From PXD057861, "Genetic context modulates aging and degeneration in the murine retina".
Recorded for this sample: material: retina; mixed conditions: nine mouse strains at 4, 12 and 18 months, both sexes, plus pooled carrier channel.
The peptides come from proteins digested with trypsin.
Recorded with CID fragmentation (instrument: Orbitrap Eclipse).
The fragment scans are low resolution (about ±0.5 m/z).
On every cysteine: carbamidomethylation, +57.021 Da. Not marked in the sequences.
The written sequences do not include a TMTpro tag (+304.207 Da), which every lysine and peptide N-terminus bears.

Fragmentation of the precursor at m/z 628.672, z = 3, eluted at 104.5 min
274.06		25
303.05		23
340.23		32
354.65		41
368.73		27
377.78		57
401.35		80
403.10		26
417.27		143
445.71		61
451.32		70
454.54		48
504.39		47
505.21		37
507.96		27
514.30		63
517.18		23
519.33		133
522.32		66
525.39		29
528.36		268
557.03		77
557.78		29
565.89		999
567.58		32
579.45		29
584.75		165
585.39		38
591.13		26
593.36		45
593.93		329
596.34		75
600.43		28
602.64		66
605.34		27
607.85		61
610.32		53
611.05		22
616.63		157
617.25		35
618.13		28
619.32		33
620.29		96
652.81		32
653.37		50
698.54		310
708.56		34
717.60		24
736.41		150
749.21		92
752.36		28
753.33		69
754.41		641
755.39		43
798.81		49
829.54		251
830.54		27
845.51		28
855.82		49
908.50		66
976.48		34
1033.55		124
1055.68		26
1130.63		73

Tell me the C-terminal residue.
It is arginine (R).

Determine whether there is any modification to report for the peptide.
No modifications to list.

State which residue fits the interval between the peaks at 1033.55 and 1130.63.
Here the gap is 97.08, a match for proline (P) with its residue mass of 97.05.

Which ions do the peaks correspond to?
y3 at 401.35; b8-H2O^2 at 519.33; b2 at 525.39; b8^2 at 528.36; y10^2 at 565.89; b9-H2O^2 at 584.75; b9^2 at 593.93; b3 at 596.34; y11^2 at 616.63; b10-H2O^2 at 620.29; b4 at 653.37; y6 at 698.54; b5-H2O at 736.41; b5 at 754.41; b5 13C at 755.39; y7 at 829.54; y7 13C at 830.54; b7 at 908.50; y8 at 976.48; y9 at 1033.55; b8 at 1055.68; y10 at 1130.63

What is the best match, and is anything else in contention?
GYAGTPGFMAPELLR (99%)

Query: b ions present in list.
b2, b3, b4, b5, b7, b8 and b9.

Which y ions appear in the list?
y3, y6, y7, y8, y9, y10 and y11.

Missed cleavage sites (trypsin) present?
Missed cleavages: none.

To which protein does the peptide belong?
Rhodopsin kinase GRK1 (Grk1, Q9WVL4), residues 351 to 365.